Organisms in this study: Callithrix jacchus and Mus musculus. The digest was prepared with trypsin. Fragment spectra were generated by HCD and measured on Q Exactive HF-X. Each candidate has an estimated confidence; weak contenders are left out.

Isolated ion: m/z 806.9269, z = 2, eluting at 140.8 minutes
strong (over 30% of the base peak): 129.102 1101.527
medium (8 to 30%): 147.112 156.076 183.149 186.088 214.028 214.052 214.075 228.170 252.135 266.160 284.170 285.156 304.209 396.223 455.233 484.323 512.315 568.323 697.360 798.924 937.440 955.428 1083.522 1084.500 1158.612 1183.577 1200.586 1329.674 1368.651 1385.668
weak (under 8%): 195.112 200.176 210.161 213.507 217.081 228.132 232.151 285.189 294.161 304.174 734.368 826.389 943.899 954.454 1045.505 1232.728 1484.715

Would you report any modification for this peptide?
Nope.

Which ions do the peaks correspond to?
147.112 is y1+, 284.170 is y2+, 455.233 is y4+, 568.323 is y5+, 697.360 is y6+, 826.389 is y7+, 954.454 is y8+, 1101.527 is y9+, 1200.586 is y10+, 1385.668 is y12+, 1484.715 is y13+, 228.170 is b2+, 285.189 is b3+, 512.315 is b5+, 1158.612 is b10+, 1329.674 is b12+, 129.102 is y1-H2O+, 266.160 is y2-H2O+, 937.440 is y8-NH3+, 1083.522 is y9-H2O+, 1084.500 is y9-NH3+, 1183.577 is y10-NH3+, 1368.651 is y12-NH3+, 734.368 is y13-NH3++, 210.161 is b2-H2O+, 396.223 is b4-NH3+, 200.176 is a2+, 484.323 is a5+, 186.088 is int. GQ, 228.132 is int. QV, 285.156 is int. VGQ

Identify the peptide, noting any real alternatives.
KVGQVFQEELGNHK
ID confidence: 99%
Alternative assignments: none

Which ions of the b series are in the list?
b2, b3, b5, b10 and b12.

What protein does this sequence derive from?
2',3'-cyclic-nucleotide 3'-phosphodiesterase (CNP, A0A8I3X301, Callithrix jacchus), residues 286 to 299.

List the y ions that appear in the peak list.
y1, y2, y4, y5, y6, y7, y8, y9, y10, y12 and y13.